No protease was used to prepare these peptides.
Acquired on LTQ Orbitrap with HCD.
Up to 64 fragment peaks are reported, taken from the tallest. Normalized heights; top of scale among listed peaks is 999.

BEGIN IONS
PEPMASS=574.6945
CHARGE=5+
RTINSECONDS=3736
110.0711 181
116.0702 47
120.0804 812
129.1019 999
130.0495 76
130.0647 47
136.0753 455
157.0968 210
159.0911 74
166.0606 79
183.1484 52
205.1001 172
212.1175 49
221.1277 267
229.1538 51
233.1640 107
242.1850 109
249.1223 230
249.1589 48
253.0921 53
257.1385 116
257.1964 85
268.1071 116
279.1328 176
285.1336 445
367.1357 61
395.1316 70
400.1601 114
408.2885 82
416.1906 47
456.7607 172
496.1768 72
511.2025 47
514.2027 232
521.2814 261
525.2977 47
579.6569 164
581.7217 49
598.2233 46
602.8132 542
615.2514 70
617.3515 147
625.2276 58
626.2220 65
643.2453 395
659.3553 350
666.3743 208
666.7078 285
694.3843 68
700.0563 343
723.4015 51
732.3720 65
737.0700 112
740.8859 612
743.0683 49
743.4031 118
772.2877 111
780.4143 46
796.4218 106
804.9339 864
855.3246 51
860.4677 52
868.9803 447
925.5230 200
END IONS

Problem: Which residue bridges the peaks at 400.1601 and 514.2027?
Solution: Measured gap 114.0426 versus residue mass 114.0429: a match to asparagine (N).

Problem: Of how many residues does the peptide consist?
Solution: It has 22 residues.

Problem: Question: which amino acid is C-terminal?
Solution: Tyrosine, symbol Y.

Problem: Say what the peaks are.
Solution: 279.1328 y2 +PY | 416.1906 y3 +H | 456.7607 y7++ | 521.2814 y8++ +E | 602.8132 y9++ +Y | 659.3553 y10++ +L | 740.8859 y11++ +Y | 804.9339 y12++ +K | 868.9803 y13++ +K | 579.6569 y13+++ | 925.5230 y14++ +L | 617.3515 y14+++ | 666.3743 y15+++ +F | 700.0563 y16+++ +T | 743.0683 y17+++ +E | 285.1336 b2 +FH | 400.1601 b3 +D | 514.2027 b4 +N | 643.2453 b5 +E | 772.2877 b6 +E | 732.3720 y11-NH3++ | 796.4218 y12-NH3++ | 860.4677 y13-NH3++ | 626.2220 b5-NH3 | 855.3246 b7-H2O | 257.1385 a2 | 615.2514 a5 | 221.1277 TF-CO internal | 242.1850 LK internal | 249.1223 TF internal | 253.0921 HD internal | 257.1964 KK internal | 367.1357 HDN internal | 496.1768 HDNE internal | 110.0711 immonium H | 120.0804 immonium F | 136.0753 immonium Y | 666.7078 y15+++ isotope | 743.4031 y17+++ isotope

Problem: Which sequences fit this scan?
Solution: FHDNEETFLKKYLYEIARRHPY (0.99)

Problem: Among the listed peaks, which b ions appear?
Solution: b2, b3, b4, b5 and b6.

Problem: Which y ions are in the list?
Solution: y2, y3, y7, y8, y9, y10, y11, y12, y13, y14, y15, y16 and y17.